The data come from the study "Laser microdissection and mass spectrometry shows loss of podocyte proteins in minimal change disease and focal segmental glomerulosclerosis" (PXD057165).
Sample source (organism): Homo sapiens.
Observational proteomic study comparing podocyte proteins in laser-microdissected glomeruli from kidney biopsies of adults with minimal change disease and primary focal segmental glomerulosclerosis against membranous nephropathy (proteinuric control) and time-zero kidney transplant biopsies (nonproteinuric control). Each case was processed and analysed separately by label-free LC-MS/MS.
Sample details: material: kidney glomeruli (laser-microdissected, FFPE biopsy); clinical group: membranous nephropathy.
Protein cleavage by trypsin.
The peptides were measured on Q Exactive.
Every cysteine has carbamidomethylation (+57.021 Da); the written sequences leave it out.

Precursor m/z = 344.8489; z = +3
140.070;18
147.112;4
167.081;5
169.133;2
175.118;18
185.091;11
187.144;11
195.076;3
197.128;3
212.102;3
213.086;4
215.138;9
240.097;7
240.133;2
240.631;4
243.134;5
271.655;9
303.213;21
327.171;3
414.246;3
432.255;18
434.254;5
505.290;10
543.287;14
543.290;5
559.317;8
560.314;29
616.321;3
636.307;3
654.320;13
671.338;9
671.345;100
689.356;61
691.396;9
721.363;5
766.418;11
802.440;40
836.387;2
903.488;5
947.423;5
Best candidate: ETIEQEKR (prob. 99%)
Chemical formula: C42H73N13O17 | Source protein: Thymosin beta-10 (TMSB10, P63313) | Location: 33-40 | Protein's organism: Homo sapiens | Precursor neutral mass: 1031.525 Da
Matched peaks:
- y5-H2O, 671.345
- y5, 689.356
- y6, 802.440
- y4, 560.314
- y2, 303.213
- y1, 175.118
- y3, 432.255
- TI-CO internal, 187.144
- TI internal, 215.138
- y4-H2O++, 271.655
- IE internal, 243.134
- y7, 903.488
- y4-NH3, 543.290
- b2-H2O, 213.086
- TI-H2O internal, 197.128
- y3-H2O, 414.246